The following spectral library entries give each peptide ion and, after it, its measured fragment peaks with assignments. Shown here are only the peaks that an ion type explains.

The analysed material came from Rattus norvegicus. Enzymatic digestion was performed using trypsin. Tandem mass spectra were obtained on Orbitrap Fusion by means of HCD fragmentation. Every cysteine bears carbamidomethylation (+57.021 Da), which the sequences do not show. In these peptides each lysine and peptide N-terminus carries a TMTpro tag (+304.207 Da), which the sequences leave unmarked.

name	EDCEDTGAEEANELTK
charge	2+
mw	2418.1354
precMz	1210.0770
peak_mz,height,label
244.093,40,int(NE)
259.092,42,int(EE)
305.214,526,intact tag
357.177,39,int(NEL)
406.262,143,a1
434.257,511,b1
451.320,1000,y1
534.358,36,y2-H2O
549.284,642,b2
552.367,819,y2
665.451,405,y3
681.320,107,a3
709.314,137,b3
776.484,56,y4-H2O
794.494,169,y4
810.363,78,a4
838.357,148,b4
908.537,194,y5
953.384,546,b5
979.573,132,y6
980.578,146,y6 13C
1026.435,42,a6
1036.419,35,b6-H2O
1054.431,143,b6
1108.615,112,y7
1111.453,115,b7
1154.495,53,a8
1182.487,165,b8
1201.571,231,prec-NH3++
1237.659,50,y8
1238.660,55,y8 13C
1311.531,164,b9
1440.574,94,b10
1466.760,41,y11
1511.616,34,b11
Estimated confidence: 99%

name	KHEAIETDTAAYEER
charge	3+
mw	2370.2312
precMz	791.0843
peak_mz,height,label
136.076,113,immonium Y
158.092,115,y1-NH3
175.119,888,y1
304.161,772,y2
305.214,400,intact tag
369.262,215,b1++
437.791,288,b2++
502.313,471,b3++
537.831,656,b4++
594.373,268,b5++
596.267,131,y4
658.894,210,b6++
667.304,170,y5
738.342,198,y6
766.932,227,b8++
785.414,102,prec-NH3+++
808.451,107,b9-H2O++
839.389,1000,y7
843.969,101,b10-H2O++
852.974,156,b10++
888.493,155,b11++
954.417,148,y8
1055.463,386,y9
1184.506,340,y10
1297.589,209,y11
1368.627,495,y12
1497.670,144,y13
1634.729,250,y14
Estimated confidence: 99%